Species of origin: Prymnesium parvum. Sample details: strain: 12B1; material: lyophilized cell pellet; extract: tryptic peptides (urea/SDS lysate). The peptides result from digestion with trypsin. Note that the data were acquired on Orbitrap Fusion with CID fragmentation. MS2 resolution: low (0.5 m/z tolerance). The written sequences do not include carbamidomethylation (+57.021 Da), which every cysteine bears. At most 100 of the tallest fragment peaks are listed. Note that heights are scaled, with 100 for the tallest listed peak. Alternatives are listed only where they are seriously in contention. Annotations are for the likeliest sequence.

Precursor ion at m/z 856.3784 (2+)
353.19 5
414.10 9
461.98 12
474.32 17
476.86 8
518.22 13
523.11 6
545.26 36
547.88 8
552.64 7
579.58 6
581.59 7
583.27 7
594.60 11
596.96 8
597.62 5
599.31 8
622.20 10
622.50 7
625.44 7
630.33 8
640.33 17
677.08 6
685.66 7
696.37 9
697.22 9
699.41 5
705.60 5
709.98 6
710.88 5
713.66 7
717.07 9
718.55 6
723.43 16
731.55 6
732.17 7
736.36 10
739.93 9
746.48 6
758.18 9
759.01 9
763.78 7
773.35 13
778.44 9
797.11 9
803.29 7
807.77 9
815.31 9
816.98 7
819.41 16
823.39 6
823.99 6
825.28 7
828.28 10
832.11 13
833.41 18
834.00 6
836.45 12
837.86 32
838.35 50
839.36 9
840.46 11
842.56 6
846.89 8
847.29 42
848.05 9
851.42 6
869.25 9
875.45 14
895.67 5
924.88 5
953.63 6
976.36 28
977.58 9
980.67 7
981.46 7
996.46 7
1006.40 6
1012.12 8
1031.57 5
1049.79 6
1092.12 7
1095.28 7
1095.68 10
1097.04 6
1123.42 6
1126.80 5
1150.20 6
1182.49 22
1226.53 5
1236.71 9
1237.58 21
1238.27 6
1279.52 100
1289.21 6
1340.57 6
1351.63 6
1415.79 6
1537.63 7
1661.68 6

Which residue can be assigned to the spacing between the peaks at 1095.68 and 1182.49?
Between the peaks lies a gap of 86.81, matching serine (S), for which the residue mass is 87.03.

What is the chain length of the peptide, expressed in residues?
Peptide length = 16 residues.

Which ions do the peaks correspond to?
622.20 (y5), 723.43 (y6), 851.42 (y8), 1095.68 (y10), 1182.49 (y11), 1279.52 (y12), 640.33 (y12++), 732.17 (b7), 1351.63 (b13), 1537.63 (b15), 599.31 (b6-H2O), 833.41 (y8-H2O or a8), 847.29 (precursor-H2O++)

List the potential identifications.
{"LGDFPSDEGATCTSVR": 0.99}